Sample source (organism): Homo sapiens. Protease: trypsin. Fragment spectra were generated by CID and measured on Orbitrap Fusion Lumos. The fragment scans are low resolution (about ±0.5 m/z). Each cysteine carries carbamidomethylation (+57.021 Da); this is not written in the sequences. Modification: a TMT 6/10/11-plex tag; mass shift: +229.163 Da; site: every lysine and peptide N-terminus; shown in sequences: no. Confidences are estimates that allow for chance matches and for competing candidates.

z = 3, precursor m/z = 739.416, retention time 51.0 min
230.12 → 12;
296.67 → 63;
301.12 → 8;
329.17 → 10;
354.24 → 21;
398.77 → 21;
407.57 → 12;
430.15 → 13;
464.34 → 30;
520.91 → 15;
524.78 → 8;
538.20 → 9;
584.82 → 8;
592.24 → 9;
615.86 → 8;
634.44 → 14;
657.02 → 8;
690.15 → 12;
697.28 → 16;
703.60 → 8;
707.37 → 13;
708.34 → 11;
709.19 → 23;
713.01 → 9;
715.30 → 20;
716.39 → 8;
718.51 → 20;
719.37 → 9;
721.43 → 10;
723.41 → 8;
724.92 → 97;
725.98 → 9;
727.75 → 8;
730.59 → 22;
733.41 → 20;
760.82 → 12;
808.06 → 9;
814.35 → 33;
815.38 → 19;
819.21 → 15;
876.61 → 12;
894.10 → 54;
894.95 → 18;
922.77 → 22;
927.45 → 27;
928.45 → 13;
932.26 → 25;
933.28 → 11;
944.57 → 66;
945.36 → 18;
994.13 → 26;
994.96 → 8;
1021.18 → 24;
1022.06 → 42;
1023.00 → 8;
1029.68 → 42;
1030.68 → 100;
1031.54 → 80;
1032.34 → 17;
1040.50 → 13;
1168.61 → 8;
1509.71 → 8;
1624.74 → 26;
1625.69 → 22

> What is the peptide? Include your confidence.
VTPSTVLLQVLEDTCRR (99%)

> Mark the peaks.
296.67 is y4²⁺; 301.12 is a1; 329.17 is b1; 354.24 is y5²⁺; 430.15 is b2; 464.34 is b7²⁺; 520.91 is b8²⁺; 524.78 is y8²⁺; 584.82 is b9²⁺; 592.24 is y4; 634.44 is b10²⁺; 690.15 is y5-NH3; 697.28 is b5-H2O; 707.37 is y5; 715.30 is b5; 716.39 is b5 13C; 733.41 is p-H2O³⁺; 814.35 is b6; 815.38 is b6 13C; 819.21 is y6-NH3; 894.10 is y15²⁺; 927.45 is b7; 928.45 is b7 13C; 932.26 is y7-NH3; 933.28 is y7-NH3 13C; 944.57 is y16²⁺; 1022.06 is b16²⁺; 1040.50 is b8; 1168.61 is b9; 1509.71 is b12; 1624.74 is b13; 1625.69 is b13 13C

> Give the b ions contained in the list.
b1, b2, b5, b6, b7, b8, b9, b10, b12, b13 and b16.

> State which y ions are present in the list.
y4, y5, y8, y15 and y16.

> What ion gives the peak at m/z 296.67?
What appears at m/z 296.67 is y4²⁺, namely the last 4 residues (TCRR), charge 2+.